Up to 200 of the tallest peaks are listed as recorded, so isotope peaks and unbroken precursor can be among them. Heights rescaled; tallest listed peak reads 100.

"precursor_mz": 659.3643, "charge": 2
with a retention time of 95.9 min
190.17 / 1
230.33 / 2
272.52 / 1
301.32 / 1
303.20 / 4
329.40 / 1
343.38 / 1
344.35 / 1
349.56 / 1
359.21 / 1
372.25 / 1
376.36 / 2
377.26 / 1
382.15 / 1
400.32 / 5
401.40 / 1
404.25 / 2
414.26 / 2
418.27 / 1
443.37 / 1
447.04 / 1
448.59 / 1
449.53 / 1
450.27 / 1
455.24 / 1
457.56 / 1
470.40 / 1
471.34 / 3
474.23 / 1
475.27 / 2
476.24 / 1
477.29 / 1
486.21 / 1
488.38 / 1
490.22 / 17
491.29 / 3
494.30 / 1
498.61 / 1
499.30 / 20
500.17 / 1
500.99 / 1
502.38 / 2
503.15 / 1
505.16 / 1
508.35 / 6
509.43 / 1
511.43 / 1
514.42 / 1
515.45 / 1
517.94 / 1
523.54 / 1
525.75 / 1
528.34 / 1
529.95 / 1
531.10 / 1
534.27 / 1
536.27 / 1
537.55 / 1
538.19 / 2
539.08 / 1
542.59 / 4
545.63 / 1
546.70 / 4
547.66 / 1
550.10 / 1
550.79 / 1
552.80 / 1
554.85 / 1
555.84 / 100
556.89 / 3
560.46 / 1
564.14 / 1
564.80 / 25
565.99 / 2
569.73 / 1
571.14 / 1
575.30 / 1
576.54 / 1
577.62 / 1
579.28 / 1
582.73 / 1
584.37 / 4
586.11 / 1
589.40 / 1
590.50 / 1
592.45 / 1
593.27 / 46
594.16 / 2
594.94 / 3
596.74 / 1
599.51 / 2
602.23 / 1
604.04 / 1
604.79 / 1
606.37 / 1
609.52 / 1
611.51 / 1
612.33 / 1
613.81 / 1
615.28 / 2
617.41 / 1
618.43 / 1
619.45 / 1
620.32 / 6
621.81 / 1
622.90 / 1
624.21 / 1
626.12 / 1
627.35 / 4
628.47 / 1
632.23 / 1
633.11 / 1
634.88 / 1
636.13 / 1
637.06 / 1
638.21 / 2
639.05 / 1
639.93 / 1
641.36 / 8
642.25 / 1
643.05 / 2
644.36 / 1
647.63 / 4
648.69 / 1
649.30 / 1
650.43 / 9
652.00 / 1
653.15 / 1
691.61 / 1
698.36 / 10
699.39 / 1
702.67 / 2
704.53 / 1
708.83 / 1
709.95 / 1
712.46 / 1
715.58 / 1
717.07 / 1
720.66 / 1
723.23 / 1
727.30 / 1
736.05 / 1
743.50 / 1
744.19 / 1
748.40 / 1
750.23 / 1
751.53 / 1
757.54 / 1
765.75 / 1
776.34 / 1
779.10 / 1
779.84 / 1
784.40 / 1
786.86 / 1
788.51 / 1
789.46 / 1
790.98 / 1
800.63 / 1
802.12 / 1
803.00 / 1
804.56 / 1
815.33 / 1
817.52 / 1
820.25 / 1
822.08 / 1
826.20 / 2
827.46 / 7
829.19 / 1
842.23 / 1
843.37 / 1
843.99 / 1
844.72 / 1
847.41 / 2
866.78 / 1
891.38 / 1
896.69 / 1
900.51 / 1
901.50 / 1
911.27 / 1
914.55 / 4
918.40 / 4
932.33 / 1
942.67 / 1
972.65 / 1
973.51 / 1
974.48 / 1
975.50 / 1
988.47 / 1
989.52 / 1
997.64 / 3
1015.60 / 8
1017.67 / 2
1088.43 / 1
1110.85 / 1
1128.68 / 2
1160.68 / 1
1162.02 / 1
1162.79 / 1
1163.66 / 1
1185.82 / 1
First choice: [TMT6plex]-AVAAGVESTLGN, 0.99
PTMs: a TMT 6/10/11-plex tag on the N-terminus
Calculated monoisotopic mass: 1316.7139 Da
Bond coverage: 7 of 11
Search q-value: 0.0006
Protein match: Uncharacterized protein (PAPYR_11832, A0ABQ8UA02)
Position in protein: 310-321
Peak labels:
| m/z | ion |
|---|---|
| 698.36 | b6 |
| 650.43 | precursor-H2O^2 |
| 1015.60 | b9 |
| 827.46 | b7 |
| 620.32 | y6 |
| 400.32 | b2 |
| 918.40 | y10 |
| 303.20 | y3 |
| 914.55 | b8 |
| 997.64 | b9-H2O |
| 491.29 | y5 |
| 471.34 | b3 |
| 404.25 | y4 |
| 1128.68 | b10 |
| 847.41 | y9 |
| 699.39 | b6 isotope |
| 401.40 | b2 isotope |

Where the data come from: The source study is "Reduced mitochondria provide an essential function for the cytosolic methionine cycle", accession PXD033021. Sample source (organism): Paratrimastix pyriformis. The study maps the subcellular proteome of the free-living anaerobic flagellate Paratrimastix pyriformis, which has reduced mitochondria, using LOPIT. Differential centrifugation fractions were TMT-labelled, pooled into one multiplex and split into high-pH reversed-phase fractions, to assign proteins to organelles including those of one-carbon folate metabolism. Sample conditions: material: cells; tmt channels: differential centrifugation subcellular fractions (LOPIT). Protease for the digest: trypsin. Instrument used: Orbitrap Fusion. Fragmentation used: CID. Low-resolution MS/MS; allow 0.5 m/z on fragment masses.